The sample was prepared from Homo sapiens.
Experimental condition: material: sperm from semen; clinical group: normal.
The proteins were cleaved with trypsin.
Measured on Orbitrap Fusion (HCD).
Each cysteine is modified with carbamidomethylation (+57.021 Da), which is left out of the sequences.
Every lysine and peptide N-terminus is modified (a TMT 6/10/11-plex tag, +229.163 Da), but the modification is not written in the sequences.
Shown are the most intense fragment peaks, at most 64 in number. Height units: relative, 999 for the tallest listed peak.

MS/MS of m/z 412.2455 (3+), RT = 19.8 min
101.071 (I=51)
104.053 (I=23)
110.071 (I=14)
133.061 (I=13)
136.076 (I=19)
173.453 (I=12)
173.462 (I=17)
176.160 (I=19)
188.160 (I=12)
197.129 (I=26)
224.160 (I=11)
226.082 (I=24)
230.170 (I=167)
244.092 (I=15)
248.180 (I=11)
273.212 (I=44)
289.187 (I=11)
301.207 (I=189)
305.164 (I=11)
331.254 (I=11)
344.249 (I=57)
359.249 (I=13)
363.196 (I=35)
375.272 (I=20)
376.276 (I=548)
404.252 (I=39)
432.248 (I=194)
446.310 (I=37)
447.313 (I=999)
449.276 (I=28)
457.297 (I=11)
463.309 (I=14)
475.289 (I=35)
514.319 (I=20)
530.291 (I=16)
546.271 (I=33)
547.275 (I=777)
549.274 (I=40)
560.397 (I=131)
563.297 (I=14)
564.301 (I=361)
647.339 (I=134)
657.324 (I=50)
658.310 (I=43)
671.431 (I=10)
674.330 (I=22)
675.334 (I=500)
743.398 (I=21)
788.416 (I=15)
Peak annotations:
y1 376.276
y2 447.313
y2^2 224.160
y3 560.397
b1 301.207
b2 432.248
b3 547.275
b4 675.334
b5 788.416
y1-NH3 359.249
y4-NH3 671.431
b4-H2O 657.324
b4-NH3 658.310
a1 273.212
a2 404.252
a4 647.339
internal DQ 244.092
Q immonium 101.071
M immonium 104.053
tag ion 230.170
Best hit: AMDQLAK
Confidence: near certain, 99%
Modified residues: only the fixed ones
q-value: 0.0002
Protein match: Adipogenesis regulatory factor (ADIRF, Q15847)
Location: 42-48
Precursor neutral mass: 1233.715 Da
Order not shown by the fragments: none